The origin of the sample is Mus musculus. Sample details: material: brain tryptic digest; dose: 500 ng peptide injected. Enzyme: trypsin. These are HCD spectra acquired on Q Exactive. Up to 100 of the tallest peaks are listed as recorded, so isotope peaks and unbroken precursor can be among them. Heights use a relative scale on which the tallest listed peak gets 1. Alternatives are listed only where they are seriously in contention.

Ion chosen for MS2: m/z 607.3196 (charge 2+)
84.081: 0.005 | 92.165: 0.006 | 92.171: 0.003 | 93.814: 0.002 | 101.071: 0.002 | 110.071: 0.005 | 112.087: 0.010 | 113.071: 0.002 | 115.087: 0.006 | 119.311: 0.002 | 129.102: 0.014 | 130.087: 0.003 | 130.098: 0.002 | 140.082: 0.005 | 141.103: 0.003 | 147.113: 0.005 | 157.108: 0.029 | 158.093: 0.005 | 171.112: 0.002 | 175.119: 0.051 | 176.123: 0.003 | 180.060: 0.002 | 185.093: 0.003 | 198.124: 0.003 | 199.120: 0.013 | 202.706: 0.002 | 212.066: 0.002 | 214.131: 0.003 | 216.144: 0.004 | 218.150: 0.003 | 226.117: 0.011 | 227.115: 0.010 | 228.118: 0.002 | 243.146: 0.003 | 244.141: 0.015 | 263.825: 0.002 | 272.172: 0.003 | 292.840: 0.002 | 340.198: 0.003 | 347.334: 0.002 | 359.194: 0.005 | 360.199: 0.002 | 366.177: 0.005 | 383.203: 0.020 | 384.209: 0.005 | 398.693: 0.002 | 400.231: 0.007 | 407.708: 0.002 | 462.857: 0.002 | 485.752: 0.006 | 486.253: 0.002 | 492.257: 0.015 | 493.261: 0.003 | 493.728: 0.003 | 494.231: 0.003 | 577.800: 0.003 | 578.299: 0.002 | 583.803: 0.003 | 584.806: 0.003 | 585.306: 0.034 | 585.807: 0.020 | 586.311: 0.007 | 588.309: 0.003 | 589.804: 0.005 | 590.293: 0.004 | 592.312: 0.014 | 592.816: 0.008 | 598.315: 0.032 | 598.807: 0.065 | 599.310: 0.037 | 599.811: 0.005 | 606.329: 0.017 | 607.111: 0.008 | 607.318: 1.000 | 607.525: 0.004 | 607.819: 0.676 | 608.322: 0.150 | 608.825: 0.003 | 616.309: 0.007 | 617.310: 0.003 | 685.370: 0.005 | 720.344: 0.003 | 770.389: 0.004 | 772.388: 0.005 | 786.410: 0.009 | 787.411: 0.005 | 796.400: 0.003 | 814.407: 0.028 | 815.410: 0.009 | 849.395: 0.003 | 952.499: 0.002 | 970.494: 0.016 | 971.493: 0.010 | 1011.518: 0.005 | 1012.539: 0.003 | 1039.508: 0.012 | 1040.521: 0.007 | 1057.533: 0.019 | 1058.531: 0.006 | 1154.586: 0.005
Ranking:
#1 RSPTSSPTPQR (prob. 0.99)
Modified residues: none; Elemental formula: C49H84N18O18; Calculated monoisotopic mass: 1212.6211 Da; Precursor mass error: +2.9 ppm; Explained intensity: 89%; Bond coverage: 7 of 10; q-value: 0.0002; Protein's organism: Mus musculus; Measured neutral mass: 1212.625 Da; Stretches of unproven order: P3-T4, P7-T8, P9-Q10
Fragment matches: imm(Q) = 101.071; imm(R-NH3) = 112.087; y1-H2O+ = 157.108; y1-NH3+ = 158.093; y1+ = 175.119; y1+ iso1 = 176.123; internal-SP = 185.093; internal-PQ-CO = 198.124; a2+ = 216.144; internal-PQ = 226.117; b2-NH3+ = 227.115; b2-NH3+ iso1 = 228.118; b2+ = 244.141; y3-NH3+ = 383.203; y3-NH3+ iso1 = 384.209; y3+ = 400.231; b8++ = 407.708; y9++ = 485.752; y9++ iso1 = 486.253; a6+ = 588.309; parent-H2O++ = 598.315; parent-NH3++ = 598.807; parent-NH3++ iso1 = 599.310; parent-NH3++ iso2 = 599.811; parent++ = 607.318; parent++ iso1 = 607.819; parent++ iso2 = 608.322; parent++ iso3 = 608.825; b6+ = 616.309; b6+ iso1 = 617.310; y6+ = 685.370; y7+ = 772.388; a8+ = 786.410; a8+ iso1 = 787.411; b8-H2O+ = 796.400; b8+ = 814.407; b8+ iso1 = 815.410; y9-H2O+ = 952.499; y9+ = 970.494; y9+ iso1 = 971.493; a10+ = 1011.518; b10+ = 1039.508; b10+ iso1 = 1040.521; y10+ = 1057.533; y10+ iso1 = 1058.531